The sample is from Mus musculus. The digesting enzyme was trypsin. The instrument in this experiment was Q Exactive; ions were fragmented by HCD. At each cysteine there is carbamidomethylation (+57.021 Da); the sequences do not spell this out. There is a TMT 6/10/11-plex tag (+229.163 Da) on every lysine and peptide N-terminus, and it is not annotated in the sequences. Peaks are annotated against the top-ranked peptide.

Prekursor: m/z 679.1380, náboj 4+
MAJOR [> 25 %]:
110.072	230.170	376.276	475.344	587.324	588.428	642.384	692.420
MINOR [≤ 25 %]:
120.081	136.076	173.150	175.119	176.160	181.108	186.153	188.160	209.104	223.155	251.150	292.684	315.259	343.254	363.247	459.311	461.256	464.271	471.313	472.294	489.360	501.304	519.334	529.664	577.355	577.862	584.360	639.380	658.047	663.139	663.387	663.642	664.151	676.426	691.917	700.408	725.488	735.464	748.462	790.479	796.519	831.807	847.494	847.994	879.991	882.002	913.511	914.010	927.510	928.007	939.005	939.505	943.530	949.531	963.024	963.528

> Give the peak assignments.
y1 +K 376.276
y2 +V 475.344
y3 +L 588.428
y4 +H 725.488
y4^2 363.247
y5 +A 796.519
b1 +I 343.254
b2 +E 472.294
b3 +D 587.324
b4 +I 700.408
b6^2 +PK 577.862
b7^2 +E 642.384
b8^2 +V 691.917
b9^2 +L 748.462
a1 315.259
precursor-CH4SO^4 663.139
internal AH-CO 181.108
internal AH 209.104
internal HL-CO 223.155
internal HL 251.150
internal PKE 584.360
immonium H 110.072
whole tag 230.170
precursor-CH4SO^4 iso1 663.387
precursor-CH4SO^4 iso2 663.642
b8^2 iso1 692.420

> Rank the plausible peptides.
{"IEDIPKEVLM[+15.9949]DCAHLVK": "99%"}